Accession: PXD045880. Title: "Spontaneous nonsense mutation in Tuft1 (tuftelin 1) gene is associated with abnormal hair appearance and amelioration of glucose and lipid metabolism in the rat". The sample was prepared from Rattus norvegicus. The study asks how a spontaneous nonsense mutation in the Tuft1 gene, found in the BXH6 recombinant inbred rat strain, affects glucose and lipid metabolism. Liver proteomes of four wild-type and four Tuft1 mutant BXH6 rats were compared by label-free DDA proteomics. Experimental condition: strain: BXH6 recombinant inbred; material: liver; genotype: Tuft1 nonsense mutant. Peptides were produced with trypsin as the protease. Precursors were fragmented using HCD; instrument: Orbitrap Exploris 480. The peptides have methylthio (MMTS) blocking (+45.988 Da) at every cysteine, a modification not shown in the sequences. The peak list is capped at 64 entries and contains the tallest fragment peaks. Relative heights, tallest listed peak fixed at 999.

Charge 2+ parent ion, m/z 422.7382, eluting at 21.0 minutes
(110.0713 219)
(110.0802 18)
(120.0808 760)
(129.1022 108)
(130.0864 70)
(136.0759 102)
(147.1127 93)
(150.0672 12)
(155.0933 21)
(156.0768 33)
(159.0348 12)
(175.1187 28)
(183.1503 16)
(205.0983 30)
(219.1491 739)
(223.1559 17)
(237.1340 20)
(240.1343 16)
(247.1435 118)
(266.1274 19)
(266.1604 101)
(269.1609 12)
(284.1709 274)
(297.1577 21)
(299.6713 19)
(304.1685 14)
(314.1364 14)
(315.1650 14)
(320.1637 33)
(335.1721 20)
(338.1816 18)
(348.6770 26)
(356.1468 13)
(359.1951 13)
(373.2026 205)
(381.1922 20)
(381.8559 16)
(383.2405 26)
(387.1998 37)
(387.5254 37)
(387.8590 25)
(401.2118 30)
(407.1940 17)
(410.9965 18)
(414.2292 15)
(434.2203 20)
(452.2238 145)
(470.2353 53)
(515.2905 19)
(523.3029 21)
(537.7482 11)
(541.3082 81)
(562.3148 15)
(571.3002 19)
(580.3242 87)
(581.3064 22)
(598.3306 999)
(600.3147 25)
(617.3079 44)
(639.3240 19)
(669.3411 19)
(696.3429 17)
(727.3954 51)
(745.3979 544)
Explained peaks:
* 110.0713 = immonium H
* 120.0808 = immonium F
* 129.1022 = y1-H2O
* 130.0864 = y1-NH3
* 147.1127 = y1
* 205.0983 = internal-FG
* 219.1491 = a2
* 237.1340 = internal-VH
* 247.1435 = b2
* 266.1604 = y2-H2O
* 284.1709 = y2
* 299.6713 = y6²⁺
* 304.1685 = b3
* 315.1650 = internal-GGTV
* 338.1816 = internal-TVH
* 373.2026 = y7²⁺
* 383.2405 = y3
* 523.3029 = y5-H2O
* 541.3082 = y5
* 580.3242 = y6-H2O
* 581.3064 = y6-NH3
* 598.3306 = y6
* 745.3979 = y7
Peptide call: VFGGTVHK
Confidence: 99%
Formula: C39H61N11O10
Mass error: +1.8 ppm
Cleavages seen: 6 of 7
Source protein: GMP synthase [glutamine-hydrolyzing] (Gmps, Q4V7C6)
Species: Rattus norvegicus